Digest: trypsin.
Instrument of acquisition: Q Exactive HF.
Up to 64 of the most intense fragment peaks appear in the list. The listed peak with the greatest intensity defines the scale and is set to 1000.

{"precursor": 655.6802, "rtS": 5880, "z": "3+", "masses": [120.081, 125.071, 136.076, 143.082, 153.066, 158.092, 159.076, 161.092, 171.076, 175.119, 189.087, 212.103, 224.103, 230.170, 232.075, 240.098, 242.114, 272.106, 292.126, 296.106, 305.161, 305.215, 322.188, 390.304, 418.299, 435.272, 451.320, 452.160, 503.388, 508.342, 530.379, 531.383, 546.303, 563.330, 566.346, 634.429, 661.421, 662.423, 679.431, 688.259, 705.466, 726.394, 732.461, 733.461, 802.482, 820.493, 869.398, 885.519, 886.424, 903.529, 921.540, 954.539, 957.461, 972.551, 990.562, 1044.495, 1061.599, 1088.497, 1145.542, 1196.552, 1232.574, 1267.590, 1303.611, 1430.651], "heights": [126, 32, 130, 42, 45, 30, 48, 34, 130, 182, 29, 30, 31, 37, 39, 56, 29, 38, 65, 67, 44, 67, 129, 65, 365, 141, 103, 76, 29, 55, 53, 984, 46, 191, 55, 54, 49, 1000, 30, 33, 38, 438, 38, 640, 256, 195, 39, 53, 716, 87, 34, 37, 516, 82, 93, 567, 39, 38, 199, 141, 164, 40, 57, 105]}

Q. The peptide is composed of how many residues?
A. It contains 14 residues.

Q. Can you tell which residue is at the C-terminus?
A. That is arginine (R).

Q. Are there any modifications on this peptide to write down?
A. Yes. To report: a TMTpro tag on the N-terminus and carbamidomethylation on C9.

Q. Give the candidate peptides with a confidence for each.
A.
  [TMTpro]-LLMASTSAC[Carbamidomethyl]YQLFR 99%

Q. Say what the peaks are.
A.
y1 +R 175.119
y2 +F 322.188
y3 +L 435.272
y4 +Q 563.330
y5 +Y 726.394
y6 +C[Carbamidomethyl] 886.424
y7 +A 957.461
y8 +S 1044.495
y9 +T 1145.542
y10 +S 1232.574
y11 +A 1303.611
b1 +[TMTpro]-L 418.299
b2 +L 531.383
b3 +M 662.423
b4 +A 733.461
b5 +S 820.493
b6 +T 921.540
y1-NH3 158.092
y2-NH3 305.161
y4-NH3 546.303
y6-NH3 869.398
b5-H2O 802.482
b6-H2O 903.529
b7-H2O 990.562
b8-H2O 1061.599
a1 390.304
a2 503.388
a3 634.429
a4 705.466
int AS 159.076
int ST-CO 161.092
int ST-H2O 171.076
int ST 189.087
int AC[Carbamidomethyl] 232.075
int C[Carbamidomethyl]YQ 452.160
Imm-F 120.081
Imm-Y 136.076
whole tag 305.215

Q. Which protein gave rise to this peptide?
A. Protein-arginine deiminase type-2 (Padi2, P20717), residues 489 to 502.